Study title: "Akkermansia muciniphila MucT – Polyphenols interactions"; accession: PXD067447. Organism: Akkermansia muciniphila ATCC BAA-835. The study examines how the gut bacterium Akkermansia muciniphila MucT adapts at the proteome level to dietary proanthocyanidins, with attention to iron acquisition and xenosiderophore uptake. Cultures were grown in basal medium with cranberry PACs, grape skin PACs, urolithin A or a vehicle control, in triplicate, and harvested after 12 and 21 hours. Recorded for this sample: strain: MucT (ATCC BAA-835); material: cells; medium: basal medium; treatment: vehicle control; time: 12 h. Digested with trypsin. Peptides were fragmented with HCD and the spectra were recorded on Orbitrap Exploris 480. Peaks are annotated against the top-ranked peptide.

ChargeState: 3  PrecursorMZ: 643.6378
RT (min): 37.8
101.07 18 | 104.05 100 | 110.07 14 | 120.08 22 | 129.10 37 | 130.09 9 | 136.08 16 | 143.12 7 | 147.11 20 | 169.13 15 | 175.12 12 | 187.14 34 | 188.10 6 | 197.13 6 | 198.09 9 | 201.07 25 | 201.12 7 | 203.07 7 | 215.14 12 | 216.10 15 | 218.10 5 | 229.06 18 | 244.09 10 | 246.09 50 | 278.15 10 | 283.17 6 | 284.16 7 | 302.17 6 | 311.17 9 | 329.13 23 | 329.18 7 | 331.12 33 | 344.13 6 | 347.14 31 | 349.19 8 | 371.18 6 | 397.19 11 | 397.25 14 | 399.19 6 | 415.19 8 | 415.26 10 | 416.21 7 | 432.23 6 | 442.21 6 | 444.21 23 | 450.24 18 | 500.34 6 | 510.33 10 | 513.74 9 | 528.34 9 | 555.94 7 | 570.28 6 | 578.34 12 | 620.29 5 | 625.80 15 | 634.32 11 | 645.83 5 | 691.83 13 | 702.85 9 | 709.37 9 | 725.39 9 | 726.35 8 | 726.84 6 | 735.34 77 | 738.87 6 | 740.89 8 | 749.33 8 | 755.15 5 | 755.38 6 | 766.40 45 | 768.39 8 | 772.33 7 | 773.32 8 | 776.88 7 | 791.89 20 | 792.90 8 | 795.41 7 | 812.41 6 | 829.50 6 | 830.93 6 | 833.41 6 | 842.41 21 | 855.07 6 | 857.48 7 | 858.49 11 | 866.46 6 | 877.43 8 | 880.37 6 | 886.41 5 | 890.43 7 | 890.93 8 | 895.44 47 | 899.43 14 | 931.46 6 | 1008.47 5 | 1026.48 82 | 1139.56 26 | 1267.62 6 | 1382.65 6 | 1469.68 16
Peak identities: 101.07 imm(Q) | 104.05 imm(M) | 129.10 y_1-18 | 130.09 y_1-17 | 147.11 y_1 | 187.14 TI-28 internal | 188.10 NT-28 internal | 197.13 TI-18 internal | 198.09 NT-18 internal | 201.12 IS internal | 203.07 SD internal | 215.14 TI internal | 216.10 NT internal | 218.10 a_2 | 229.06 b_2-17 | 244.09 DQ internal | 246.09 b_2 | 278.15 y_2 | 284.16 TIS-18 internal | 302.17 TIS internal | 311.17 NTI-18 internal | 329.13 b_3-18 | 329.18 NTI internal | 331.12 SDQ internal | 347.14 b_3 | 349.19 y_3 | 432.23 y_4-18 | 442.21 b_4-18 | 444.21 ISDQ internal | 450.24 y_4 | 513.74 y_9^2 | 570.28 y_10^2 | 578.34 y_5 | 625.80 y_11-17^2 | 634.32 y_11^2 | 691.83 y_12^2 | 709.37 y_6 | 735.34 y_13^2 | 766.40 y_7 | 772.33 b_7-18 | 773.32 b_7-17 | 791.89 y_14^2 | 833.41 y_15-18^2 | 842.41 y_15^2 | 877.43 y_8-18 | 890.43 y_16-18^2 | 890.93 y_16-18^2 13C | 895.44 y_8 | 899.43 y_16^2 | 1008.47 y_9-18 | 1026.48 y_9 | 1139.56 y_10 | 1267.62 y_11 | 1382.65 y_12 | 1469.68 y_13
Best match: MNTISDQIMEGMKTAMK - very high, 99%
Chemical formula: C78H137N21O27S4
Error: +2.1 ppm
Intensity explained: 73%
Backbone bonds with an ion: 16 of 16
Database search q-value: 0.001
Protein: GatB/YqeY domain protein (Amuc_0067, B2ULC3)
Protein positions: 8-24
Taxon: Akkermansia muciniphila
Observed mass: 1927.892 Da
Specificity: one end was not made by the enzyme
Order taken from the database: none